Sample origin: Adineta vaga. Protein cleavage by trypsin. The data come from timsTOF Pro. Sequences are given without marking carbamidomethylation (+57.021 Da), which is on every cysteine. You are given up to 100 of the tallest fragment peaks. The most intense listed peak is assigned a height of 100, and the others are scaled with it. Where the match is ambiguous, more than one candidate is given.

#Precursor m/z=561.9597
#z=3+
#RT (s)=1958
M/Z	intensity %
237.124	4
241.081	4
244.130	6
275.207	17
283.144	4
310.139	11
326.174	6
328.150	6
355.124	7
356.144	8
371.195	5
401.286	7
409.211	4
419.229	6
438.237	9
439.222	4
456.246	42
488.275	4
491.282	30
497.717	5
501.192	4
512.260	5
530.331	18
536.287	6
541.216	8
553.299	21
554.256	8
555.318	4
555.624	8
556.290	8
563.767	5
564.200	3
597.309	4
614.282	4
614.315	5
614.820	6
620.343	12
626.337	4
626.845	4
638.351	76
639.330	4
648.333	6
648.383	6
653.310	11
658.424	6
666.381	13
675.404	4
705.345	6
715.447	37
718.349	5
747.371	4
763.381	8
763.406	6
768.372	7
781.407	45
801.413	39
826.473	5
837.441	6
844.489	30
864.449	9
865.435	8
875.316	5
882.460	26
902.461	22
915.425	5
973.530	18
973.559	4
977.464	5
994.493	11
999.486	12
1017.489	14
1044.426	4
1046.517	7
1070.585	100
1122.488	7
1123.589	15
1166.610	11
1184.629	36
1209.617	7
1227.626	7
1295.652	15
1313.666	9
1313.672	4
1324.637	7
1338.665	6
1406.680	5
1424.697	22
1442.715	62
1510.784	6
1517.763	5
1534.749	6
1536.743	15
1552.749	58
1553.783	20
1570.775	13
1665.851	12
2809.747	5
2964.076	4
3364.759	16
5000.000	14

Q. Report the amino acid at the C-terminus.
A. Arginine [R].

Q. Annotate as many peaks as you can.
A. y3 +LLR = 401.286; y4 +E = 530.331; y5 +K = 658.424; y6 +G = 715.447; y7 +E = 844.489; y8 +E = 973.530; y9 +P = 1070.585; y10 +N = 1184.629; y11 +E = 1313.672; y12 +E = 1442.715; y13 +Q = 1570.775; b3 +LQE = 371.195; b5 +EN = 614.282; y7-H2O = 826.473; y10-H2O = 1166.610; y11-H2O = 1295.652; y11-H2O²⁺ = 648.333; y12-H2O = 1424.697; int(PEE) = 356.144; int(QEEN) = 501.192

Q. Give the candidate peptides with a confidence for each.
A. LQEENPEEGKELLR, 0.99
Likely also present: KPTEPLDTYFTDKK, charge 3, m/z 561.63; its peaks: y2 = 275.207; b4 = 456.246; y4 = 491.282; b5 = 553.299; y5 = 638.351; b6 = 666.381; b7 = 781.407; y6 = 801.413; b8 = 882.460; y7 = 902.461; y8 = 1017.489; y10 = 1227.626